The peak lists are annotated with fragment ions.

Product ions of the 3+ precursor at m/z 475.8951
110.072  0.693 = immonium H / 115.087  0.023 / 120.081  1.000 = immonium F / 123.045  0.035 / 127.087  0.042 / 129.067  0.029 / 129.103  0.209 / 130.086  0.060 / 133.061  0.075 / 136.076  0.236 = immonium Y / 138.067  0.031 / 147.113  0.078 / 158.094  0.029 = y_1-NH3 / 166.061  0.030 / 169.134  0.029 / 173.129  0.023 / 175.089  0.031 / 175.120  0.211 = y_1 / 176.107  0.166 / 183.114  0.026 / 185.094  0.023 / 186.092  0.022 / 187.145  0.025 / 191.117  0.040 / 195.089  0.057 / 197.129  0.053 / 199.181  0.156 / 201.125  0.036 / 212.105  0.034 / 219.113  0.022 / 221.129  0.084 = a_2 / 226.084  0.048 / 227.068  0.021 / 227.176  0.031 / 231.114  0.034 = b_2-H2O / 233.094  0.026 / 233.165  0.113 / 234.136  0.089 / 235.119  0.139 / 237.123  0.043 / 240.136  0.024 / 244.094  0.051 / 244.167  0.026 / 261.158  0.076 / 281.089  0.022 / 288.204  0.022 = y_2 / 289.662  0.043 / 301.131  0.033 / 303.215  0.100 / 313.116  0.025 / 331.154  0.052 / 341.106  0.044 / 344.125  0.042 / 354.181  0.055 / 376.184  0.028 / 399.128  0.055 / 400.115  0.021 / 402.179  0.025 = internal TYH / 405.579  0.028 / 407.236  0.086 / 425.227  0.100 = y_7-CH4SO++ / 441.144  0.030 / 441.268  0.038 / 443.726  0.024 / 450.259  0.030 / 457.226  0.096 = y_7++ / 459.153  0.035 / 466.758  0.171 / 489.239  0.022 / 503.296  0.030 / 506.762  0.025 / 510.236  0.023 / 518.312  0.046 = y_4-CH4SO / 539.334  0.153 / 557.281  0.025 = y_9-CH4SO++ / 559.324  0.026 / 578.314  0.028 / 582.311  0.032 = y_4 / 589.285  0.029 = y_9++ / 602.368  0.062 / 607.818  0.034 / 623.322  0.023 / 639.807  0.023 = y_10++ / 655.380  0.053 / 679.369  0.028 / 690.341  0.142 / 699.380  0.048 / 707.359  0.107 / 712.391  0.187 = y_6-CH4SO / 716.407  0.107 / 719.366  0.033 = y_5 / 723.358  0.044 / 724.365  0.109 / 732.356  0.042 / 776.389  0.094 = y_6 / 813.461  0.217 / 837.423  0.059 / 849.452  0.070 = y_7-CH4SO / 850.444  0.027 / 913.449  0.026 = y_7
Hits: {"FTTYHGHFM[Oxidation]LR": "near certain, 99%"}
PTMs: oxidation on M9
Molecular formula: C66H92N18O16S
Calculated mass: 1424.6659 Da
Precursor mass error: -1.7 ppm
Matched intensity: 41%
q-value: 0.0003
Observed mass: 1424.663 Da
Residues the ladder does not order: T3-Y4, F8-M9

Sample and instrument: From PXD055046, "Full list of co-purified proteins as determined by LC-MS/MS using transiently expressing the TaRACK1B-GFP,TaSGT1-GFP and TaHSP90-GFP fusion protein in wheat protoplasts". Taxon: Triticum aestivum. Recorded for this sample: material: protoplasts; genotype: transient expression of TaSGT1-GFP; treatment: bait TaSGT1-GFP; time: 16 h after transfection; extract: immunoprecipitation eluate. The proteins had been digested by trypsin. Fragmentation mode: HCD.